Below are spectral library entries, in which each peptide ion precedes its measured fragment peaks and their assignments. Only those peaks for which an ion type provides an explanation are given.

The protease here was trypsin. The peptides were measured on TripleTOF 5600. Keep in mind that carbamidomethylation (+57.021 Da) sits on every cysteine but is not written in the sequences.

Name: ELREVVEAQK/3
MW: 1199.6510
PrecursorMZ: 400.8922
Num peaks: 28
101.072 142 Imm-Q
102.057 162 a1
112.086 181 Imm-R-NH3
129.102 323 y1-H2O
130.088 142 y1-NH3
147.115 137 y1
201.123 95 int. EV-CO
215.140 147 a2
225.124 97 b2-H2O
229.119 109 int. EV
257.162 123 y2-H2O
258.148 488 y2-NH3
275.177 95 y2
286.150 90 int. RE
346.211 237 y3
381.224 864 b3-H2O
399.236 331 b3
457.238 344 y4-H2O
475.254 573 y4
510.269 999 b4-H2O
528.277 253 b4
574.319 218 y5
609.337 726 b5-H2O
627.348 294 b5
708.417 124 b6-H2O
709.397 24 b6-NH3
726.419 56 b6
855.461 14 b7
Certainty: 0.99

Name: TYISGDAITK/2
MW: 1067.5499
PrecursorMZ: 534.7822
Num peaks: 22
129.101 32 y1-H2O
136.075 138 Imm-Y
145.059 34 int. SG
185.127 30 int. AI
215.139 21 int. IT
237.122 999 a2
244.092 30 int. GDA
248.159 199 y2
260.087 196 int. SGD
265.117 318 b2
331.124 189 int. SGDA
361.238 42 y3
378.201 55 b3
402.733 23 y8(2+)
432.285 89 y4
465.229 21 b4
529.295 42 y5-H2O
604.332 130 y6
691.364 777 y7
786.432 30 y8-H2O
803.401 11 b8-H2O
804.444 863 y8
Certainty: 0.99